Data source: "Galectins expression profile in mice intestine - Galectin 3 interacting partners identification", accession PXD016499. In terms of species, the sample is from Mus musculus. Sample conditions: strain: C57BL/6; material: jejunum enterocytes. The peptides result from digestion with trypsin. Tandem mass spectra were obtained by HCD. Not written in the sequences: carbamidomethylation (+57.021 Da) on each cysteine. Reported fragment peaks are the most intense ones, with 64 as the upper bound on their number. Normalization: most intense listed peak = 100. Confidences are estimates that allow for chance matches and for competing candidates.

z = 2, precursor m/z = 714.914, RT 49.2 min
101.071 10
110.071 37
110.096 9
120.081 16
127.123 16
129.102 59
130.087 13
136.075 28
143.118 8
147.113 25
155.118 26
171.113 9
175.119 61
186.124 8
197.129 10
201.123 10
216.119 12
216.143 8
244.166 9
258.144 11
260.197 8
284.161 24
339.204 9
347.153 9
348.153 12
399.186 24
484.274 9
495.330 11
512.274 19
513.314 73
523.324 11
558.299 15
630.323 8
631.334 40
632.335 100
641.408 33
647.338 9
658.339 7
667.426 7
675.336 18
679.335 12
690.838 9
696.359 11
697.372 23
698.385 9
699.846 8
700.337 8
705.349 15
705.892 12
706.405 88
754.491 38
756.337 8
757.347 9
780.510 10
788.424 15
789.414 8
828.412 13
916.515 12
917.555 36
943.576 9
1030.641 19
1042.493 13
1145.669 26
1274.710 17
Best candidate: [+26.0157]-KEDLYLKPIQR (confidence 0.80)
Interpreted peaks:
101.071: imm. Q
127.123: a1
136.075: imm. Y
155.118: b1
175.119: y1
284.161: b2
339.204: int(PIQ)
399.186: b3
484.274: a4
512.274: b4
513.314: y4
641.408: y5
647.338: a5
675.336: b5
706.405: precursor-NH3(2+)
754.491: y6
788.424: b6
916.515: b7
917.555: y7
1030.641: y8
1145.669: y9
1274.710: y10